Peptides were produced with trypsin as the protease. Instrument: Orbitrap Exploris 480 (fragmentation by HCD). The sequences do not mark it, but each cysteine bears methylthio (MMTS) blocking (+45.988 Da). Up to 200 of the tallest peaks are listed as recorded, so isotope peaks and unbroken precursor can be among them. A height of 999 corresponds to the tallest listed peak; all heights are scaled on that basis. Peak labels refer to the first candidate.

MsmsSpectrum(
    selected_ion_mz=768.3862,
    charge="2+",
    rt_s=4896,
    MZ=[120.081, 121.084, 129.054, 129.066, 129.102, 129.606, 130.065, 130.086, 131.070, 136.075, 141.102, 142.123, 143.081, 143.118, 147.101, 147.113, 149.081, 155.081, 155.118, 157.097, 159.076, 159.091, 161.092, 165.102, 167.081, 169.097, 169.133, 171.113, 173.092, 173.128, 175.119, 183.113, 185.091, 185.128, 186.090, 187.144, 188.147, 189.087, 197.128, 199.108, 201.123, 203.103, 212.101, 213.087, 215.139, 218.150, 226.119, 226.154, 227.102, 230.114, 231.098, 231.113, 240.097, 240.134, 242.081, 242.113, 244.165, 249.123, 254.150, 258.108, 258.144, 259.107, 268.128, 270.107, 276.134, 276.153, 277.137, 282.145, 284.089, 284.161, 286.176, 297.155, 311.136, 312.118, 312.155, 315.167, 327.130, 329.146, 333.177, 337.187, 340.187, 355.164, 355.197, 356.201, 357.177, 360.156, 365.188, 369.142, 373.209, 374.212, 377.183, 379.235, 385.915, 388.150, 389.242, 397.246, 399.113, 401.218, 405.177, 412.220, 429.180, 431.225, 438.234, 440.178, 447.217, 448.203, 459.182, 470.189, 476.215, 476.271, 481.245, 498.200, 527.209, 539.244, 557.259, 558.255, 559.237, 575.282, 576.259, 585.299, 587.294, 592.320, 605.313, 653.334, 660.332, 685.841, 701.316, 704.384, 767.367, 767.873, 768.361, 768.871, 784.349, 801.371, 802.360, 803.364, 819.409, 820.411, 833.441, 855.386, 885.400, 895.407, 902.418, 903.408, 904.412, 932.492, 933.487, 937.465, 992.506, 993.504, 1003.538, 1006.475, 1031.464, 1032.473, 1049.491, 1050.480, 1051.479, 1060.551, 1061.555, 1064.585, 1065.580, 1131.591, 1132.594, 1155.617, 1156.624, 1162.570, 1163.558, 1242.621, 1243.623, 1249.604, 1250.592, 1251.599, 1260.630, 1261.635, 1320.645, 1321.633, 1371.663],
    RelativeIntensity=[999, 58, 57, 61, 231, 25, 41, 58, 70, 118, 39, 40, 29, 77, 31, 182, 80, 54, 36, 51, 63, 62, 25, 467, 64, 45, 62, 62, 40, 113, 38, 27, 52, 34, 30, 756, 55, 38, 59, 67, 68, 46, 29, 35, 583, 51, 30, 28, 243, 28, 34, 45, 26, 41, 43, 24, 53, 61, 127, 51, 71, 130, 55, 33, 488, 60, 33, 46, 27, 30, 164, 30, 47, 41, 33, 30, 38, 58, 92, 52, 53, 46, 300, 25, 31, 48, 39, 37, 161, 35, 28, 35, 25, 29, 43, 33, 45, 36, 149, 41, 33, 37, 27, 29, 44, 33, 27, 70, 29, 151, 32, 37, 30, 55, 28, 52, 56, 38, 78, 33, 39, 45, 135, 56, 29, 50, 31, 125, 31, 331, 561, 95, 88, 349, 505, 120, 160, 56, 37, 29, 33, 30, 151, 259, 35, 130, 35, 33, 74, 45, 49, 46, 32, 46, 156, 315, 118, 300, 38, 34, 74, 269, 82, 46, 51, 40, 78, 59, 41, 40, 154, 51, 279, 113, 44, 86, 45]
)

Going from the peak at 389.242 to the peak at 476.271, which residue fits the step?
For a gap of 87.029, the match is serine (S), with residue mass 87.032.

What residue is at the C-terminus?
Lysine, written K.

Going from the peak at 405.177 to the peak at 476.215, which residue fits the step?
A gap of 71.038 fits alanine (A), residue mass 71.037.

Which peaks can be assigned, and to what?
imm(F) 120.081
b2 276.134
y10 1060.551
y11 1131.591
y1-H2O 129.102
y1 147.113
y7 819.409
y4 476.271
b3 405.177
y5 605.313
y8 932.492
b2-NH3 259.107
y6 704.384
y11 M+1 1132.594
y2-H2O 258.144
y2 276.153
imm(F) M+1 121.084
internal QEA 329.146
y1-NH3 130.086
y7 M+1 820.411
internal EAG 258.108
y13-H2O²⁺ 685.841
y9 1003.538
internal QEA-H2O 311.136
y3 389.242
y10 M+1 1061.555
b2 M+1 277.137
internal GALD 357.177
b4 476.215
b3-NH3 388.150
a3 377.183
internal EAG-H2O 240.097

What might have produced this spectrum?
FQEAGALDVESLEK
Confidence: probable
Competing matches: none found

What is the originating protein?
Uncharacterized protein (AXG93_4751s1330, A0A176VHF4), residues 90 to 103.